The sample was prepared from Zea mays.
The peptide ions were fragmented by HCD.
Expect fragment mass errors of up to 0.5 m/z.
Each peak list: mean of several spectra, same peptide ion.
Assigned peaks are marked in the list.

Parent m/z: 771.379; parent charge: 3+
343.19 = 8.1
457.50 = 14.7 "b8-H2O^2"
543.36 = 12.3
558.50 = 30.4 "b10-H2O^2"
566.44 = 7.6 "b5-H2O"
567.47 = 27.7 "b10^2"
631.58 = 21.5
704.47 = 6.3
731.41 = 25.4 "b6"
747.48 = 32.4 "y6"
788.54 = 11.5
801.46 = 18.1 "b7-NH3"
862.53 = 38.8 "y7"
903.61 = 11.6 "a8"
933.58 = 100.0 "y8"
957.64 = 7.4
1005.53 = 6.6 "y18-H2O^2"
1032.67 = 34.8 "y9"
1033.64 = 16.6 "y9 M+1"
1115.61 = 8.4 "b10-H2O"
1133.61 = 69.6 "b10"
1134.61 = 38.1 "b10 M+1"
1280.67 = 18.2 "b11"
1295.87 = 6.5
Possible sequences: {"QRDPSFSLSDFVADVQEMIK": "good, 90%"}
Calculated mass: 2311.1154 Da
Matched intensity: 87%
Bond coverage: 6 of 19
Order taken from the database: Q1-F6, S7-D10, V15-K20